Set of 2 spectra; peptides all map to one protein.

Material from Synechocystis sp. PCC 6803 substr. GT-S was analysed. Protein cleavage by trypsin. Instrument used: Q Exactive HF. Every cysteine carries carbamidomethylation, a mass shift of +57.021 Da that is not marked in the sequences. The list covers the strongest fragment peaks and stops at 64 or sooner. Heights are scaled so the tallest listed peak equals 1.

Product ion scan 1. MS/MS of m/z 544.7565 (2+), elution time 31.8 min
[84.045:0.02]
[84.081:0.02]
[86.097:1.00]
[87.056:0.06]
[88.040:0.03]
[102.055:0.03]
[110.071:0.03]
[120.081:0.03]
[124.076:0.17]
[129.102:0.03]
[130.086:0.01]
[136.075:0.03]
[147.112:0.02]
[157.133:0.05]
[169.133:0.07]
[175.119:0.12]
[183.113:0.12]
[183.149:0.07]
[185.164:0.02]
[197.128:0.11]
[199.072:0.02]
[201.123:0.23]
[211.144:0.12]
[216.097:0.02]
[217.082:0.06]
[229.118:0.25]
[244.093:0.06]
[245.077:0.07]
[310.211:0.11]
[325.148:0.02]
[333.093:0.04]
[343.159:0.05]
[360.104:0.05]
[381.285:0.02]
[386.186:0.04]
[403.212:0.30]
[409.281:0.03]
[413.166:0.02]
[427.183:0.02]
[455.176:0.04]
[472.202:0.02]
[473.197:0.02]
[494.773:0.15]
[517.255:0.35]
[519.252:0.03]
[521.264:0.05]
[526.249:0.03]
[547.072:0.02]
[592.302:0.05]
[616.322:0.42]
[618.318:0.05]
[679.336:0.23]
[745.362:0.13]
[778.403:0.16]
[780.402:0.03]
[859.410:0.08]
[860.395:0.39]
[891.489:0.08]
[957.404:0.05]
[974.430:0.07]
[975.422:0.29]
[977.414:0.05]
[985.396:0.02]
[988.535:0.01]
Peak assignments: imm(L/I) 86.097, y5 616.322, y7 860.395, y4 517.255, y3 403.212, y8 975.422, b2 229.118, a2 201.123, y6 745.362, y1 175.119, int. N[+0.9840]E 245.077, int. N[+0.9840]E-CO 217.082, imm(N) 87.056, int. EVN 343.159, int. DN[+0.9840]E 360.104, y8-H2O 957.404, y3-NH3 386.186, b4-H2O 455.176, imm(D) 88.040, imm(E) 102.055, imm(E-H2O) 84.045, int. EVN-H2O 325.148
Interpretation: LDN[+0.9840]EVNPMR [good, 90%] or LDNEVNPMR via the M+1 peak [speculative, 10%]
The extra dalton could be deamidation or an isotope peak.

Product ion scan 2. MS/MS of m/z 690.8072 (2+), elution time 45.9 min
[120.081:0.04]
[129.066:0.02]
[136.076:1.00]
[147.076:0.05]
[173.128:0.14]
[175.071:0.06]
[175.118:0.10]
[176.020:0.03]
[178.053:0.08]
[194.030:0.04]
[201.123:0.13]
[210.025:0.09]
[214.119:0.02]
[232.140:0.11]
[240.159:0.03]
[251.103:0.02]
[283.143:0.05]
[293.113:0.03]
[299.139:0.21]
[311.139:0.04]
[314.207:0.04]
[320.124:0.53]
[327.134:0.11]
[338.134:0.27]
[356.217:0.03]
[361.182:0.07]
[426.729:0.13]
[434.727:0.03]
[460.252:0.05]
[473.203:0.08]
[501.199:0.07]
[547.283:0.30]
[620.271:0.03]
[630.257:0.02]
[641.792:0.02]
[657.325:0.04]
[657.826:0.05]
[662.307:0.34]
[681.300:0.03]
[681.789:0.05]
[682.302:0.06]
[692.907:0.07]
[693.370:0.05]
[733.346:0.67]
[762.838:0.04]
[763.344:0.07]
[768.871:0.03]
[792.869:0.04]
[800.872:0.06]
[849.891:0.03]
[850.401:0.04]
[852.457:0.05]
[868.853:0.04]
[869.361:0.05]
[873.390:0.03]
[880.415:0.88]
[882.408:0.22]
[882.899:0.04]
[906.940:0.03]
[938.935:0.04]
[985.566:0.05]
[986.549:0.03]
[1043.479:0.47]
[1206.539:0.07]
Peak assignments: imm(Y) 136.076, y8 880.415, y7 733.346, b3-H2O 320.124, y9 1043.479, y6 662.307, y5 547.283, b3 338.134, int. YY-CO 299.139, y2 232.140, int. YY 327.134, y1 175.118, a4 473.203, y10 1206.539, y3 361.182, b4 501.199, b2 175.071, a2 147.076, int. YF-CO 283.143, y4 460.252, imm(F) 120.081, int. YF 311.139, b5-H2O 630.257, int. SY 251.103
Interpretation: SSYYFADSVEGR [firm, 99%]

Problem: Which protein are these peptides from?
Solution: Glutamine synthetase (glnA, P77961).

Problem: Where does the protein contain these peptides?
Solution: SSYYFADSVEGR (149-160), LDNEVNPMR (451-459).

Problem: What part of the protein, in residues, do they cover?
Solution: 21 of 473 residues (4%).